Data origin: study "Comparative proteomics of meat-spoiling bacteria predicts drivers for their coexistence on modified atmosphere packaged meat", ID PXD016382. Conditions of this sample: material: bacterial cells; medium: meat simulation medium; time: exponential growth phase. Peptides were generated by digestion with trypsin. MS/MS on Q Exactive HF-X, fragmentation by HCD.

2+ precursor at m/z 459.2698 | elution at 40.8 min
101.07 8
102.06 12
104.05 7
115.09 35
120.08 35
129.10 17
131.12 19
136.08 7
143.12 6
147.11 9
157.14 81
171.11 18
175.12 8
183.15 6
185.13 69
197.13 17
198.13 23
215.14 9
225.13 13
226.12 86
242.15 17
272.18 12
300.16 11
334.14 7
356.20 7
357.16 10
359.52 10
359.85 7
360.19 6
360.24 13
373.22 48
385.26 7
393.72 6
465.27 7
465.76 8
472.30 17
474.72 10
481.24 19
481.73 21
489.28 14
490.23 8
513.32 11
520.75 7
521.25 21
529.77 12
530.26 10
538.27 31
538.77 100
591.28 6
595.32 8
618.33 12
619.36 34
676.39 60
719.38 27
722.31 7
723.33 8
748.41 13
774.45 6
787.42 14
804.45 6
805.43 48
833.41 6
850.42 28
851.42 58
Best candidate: LQYQLPR
P(correct): 90%
Alternative assignments: -
PTMs: none | Monoisotopic mass: 916.5131 Da | Share of listed intensity explained: 13% | Cleavages seen: 6 of 6 | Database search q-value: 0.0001 | Neutral mass: 916.525 Da
Peak labels:
ion	m/z
y5+	676.39
b2+	242.15
y6-NH3+	787.42
b2-NH3+	225.13
y2+	272.18
y4+	513.32
imm. Q	101.07
y1+	175.12
imm. Y	136.08
y3+	385.26
y6+	804.45
Likely interfering peptide: LAIPQMTEEGRK, charge 3, m/z 458.25; its peaks: y1+ 147.11, b2+ 185.13, y3+ 360.24, y4+ 489.28, y5+ 618.33, y6+ 719.38, y7+ 850.42